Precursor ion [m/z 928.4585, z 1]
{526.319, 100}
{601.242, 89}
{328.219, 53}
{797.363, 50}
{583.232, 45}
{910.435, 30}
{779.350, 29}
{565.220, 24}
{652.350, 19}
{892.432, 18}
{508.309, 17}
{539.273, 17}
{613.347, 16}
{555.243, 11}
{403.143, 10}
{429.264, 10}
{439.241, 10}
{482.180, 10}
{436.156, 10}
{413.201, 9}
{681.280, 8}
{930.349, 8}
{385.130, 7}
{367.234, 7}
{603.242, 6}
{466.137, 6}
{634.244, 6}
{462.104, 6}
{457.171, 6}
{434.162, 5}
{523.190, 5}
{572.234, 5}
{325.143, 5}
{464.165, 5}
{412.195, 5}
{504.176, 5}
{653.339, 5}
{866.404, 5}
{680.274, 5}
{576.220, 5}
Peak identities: 328.22 y3 +PVL, 429.26 y4 +T, 526.32 y5 +P, 613.35 y6 +S, 403.14 b4, 601.24 b6 +PT, 797.36 b8 +PV, 508.31 y5-18, 652.35 y7-18, 385.13 b4-18, 482.18 b5-18, 583.23 b6-18, 680.27 b7-18, 779.35 b8-18, 910.44 precursor-18
Ranking:
#1 EEGSPTPVL - secure, 99%
Modified residues: none
Elemental formula: C40H65N9O16
Monoisotopic mass: 927.4549 Da
Error: -4.0 ppm
Matched intensity: 71%
Cleavages seen: 5 of 8
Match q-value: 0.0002
Protein match: Menin (MEN1, O00255)
Residues: 424-432
Observed mass: 927.451 Da
Order not shown by the fragments: E1-G3, P7-V8

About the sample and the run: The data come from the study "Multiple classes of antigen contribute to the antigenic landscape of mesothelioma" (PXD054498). Source species: Homo sapiens. Experimental condition: material: pleural effusion cells; clinical group: epithelioid malignant pleural mesothelioma; extract: HLA class I peptides (W6/32 immunoprecipitation). The peptides under study were measured in the absence of a protease digestion step. The data come from Bruker Daltonics timsTOF series.